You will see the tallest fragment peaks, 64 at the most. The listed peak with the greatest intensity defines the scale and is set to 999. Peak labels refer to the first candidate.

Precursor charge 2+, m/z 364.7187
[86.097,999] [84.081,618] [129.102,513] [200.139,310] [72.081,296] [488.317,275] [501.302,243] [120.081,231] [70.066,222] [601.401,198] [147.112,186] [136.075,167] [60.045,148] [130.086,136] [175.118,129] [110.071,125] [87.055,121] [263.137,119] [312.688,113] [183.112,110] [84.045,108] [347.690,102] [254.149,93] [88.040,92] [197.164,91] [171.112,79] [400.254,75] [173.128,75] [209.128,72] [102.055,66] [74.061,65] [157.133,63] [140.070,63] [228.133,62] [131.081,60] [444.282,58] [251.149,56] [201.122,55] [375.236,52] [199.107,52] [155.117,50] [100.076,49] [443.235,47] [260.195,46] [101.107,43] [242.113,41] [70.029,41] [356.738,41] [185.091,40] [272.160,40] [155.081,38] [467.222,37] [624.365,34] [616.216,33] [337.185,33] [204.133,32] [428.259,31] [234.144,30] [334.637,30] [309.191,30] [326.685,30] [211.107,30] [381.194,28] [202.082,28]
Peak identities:
- y1, 147.112
- y2, 260.195
- y4, 444.282
- y5, 501.302
- b2, 228.133
- y1-H2O, 129.102
- y1-NH3, 130.086
- b2-NH3, 211.107
- a1, 87.055
- a2, 200.139
- int GPS, 242.113
- immonium S, 60.045
- immonium P, 70.066
- immonium K-NH3, 84.081
- immonium L/I, 86.097
- immonium K, 101.107
Suggested sequence: NLGPSIK
Chance of being right: 0.95
PTMs: none | Calculated monoisotopic mass: 727.4228 Da | Precursor error: +0.0 ppm | Share of listed intensity explained: 50% | Bond coverage: 4 of 6 | Protein: Nucleolar protein 56 (NOP56, Q12460) | Protein positions: 104-110 | Taxon: Saccharomyces cerevisiae | Observed mass: 727.423 Da | Order taken from the database: N1-L2, P4-S5

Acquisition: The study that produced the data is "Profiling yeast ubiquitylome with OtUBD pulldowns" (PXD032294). The sample material stems from Saccharomyces cerevisiae. The sample: material: whole cell lysate, affinity pulldown eluate; medium: YPD; time: mid-exponential phase. The proteins had been digested by trypsin. MS used: Q Exactive.